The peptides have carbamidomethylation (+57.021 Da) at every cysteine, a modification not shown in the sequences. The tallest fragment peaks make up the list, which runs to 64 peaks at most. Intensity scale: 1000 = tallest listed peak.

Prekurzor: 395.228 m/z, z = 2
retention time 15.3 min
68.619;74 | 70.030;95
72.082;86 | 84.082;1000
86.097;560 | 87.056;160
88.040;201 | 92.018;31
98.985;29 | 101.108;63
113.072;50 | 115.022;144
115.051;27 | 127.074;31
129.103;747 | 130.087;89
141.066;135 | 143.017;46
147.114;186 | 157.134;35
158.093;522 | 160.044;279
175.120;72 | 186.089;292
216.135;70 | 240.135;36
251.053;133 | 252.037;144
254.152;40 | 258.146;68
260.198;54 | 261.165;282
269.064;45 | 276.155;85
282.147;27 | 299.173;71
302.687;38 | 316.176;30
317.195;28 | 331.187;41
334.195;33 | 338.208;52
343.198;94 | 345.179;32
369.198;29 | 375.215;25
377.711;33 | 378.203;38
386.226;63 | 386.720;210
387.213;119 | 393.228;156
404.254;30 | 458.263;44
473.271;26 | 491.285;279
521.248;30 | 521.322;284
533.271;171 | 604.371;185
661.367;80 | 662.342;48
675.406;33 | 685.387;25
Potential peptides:
* NAISKEK | secure
Modified residues: none
Formula: C33H60N10O12
Calculated monoisotopic mass: 788.4392 Da
Bond coverage: 6 of 6
Peak identities:
- 147.114: y1
- 276.155: y2
- 404.254: y3
- 491.285: y4
- 604.371: y5
- 302.687: y5^2
- 675.406: y6
- 338.208: y6^2
- 186.089: b2
- 299.173: b3
- 129.103: y1-H2O
- 130.087: y1-NH3
- 258.146: y2-H2O
- 473.271: y4-H2O
- 282.147: b3-NH3
- 87.056: a1
- 158.093: a2
- 386.226: precursor-H2O^2
- 386.720: precursor-NH3^2
- 345.179: int(SKE)
- 458.263: int(ISKE)
- 84.082: immonium K-NH3
- 86.097: immonium L/I
- 101.108: immonium K

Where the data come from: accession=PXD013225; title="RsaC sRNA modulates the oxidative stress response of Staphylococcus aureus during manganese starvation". The analysed material came from Staphylococcus aureus. Conditions of this sample: material: cytoplasmic proteins; method: label-free nanoLC-MS/MS. The peptides result from digestion with trypsin.